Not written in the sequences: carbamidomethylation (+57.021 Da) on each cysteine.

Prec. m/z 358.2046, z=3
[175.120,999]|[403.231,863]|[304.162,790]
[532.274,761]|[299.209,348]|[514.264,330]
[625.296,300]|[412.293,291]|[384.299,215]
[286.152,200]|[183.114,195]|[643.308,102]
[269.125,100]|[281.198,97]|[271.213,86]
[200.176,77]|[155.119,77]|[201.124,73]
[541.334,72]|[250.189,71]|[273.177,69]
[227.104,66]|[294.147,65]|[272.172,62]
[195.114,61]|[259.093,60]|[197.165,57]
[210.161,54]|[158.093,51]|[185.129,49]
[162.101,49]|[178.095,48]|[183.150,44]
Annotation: y1 +R 175.120; y2 +E 304.162; y3 +V 403.231; y4 +E 532.274; b3 +KVA 299.209; b4 +L 412.293; b5 +E 541.334; y1-NH3 158.093; y2-H2O 286.152; y4-H2O 514.264; y5-H2O 643.308; b2-H2O 210.161; b3-H2O 281.198; a2 200.176; a3 271.213; a4 384.299; int(AL) 185.129; int(EE) 259.093
ID: KVALEEVER [99%]
Modified residues: none | Precursor mass error: -0.4 ppm | Cleavages seen: 6 of 8 | Taxon: Mus musculus | Measured neutral mass: 1071.592 Da | Residues whose order the peaks leave open: K1-A3

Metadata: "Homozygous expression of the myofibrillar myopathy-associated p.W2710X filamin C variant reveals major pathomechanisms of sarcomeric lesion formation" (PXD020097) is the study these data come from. The sample was obtained from Mus musculus. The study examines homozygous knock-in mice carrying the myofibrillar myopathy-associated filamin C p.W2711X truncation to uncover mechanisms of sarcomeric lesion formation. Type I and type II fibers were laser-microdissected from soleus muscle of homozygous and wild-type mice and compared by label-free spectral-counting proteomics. Sample details: material: soleus muscle fiber sarcoplasm, laser-microdissected; extract: tryptic digest. The proteins had been digested by trypsin. The experiment used Q Exactive as its mass spectrometer.